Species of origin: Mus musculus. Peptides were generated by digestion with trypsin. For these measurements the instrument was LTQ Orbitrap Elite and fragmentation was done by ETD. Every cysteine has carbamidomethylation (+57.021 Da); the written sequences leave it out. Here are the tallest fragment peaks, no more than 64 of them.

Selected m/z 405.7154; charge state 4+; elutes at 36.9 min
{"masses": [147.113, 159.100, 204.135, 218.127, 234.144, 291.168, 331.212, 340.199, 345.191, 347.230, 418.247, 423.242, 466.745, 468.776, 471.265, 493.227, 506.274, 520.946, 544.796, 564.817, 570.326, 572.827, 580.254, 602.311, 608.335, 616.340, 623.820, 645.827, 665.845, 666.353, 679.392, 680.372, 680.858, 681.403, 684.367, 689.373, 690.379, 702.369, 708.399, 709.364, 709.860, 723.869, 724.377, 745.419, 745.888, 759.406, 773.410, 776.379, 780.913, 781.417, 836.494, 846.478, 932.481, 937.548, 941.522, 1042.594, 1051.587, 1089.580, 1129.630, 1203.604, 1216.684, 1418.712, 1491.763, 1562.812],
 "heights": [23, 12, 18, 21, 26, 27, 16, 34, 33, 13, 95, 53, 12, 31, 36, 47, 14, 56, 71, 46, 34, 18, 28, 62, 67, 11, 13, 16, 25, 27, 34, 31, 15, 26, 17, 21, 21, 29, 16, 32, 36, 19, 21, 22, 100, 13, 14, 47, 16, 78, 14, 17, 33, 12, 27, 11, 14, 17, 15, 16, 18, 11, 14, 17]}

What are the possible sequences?
SVSDSSVPRRDSISK 99%

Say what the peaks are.
147.113 y1 +K
234.144 y2 +S
347.230 y3 +I
218.127 z2 +SK
331.212 z3 +I
418.247 z4 +S
689.373 z6 +RD
345.191 z6++
423.242 z7++ +R
564.817 z10++ +SVP
608.335 z11++ +S
665.845 z12++ +D
709.364 z13++ +S
204.135 c2 +SV
291.168 c3 +S
493.227 c5 +DS
580.254 c6 +S
776.379 c8 +VP
932.481 c9 +R
466.745 c9++
544.796 c10++ +R
1203.604 c11 +D
602.311 c11++
645.827 c12++ +S
702.369 c13++ +I
745.888 c14++ +S
690.379 z6+H
846.478 z7+H
1129.630 z10+H
709.860 z13++ M+1

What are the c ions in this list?
c2, c3, c5, c6, c8, c9, c10, c11, c12, c13 and c14.

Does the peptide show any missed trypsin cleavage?
n = 2; after R9 and R10.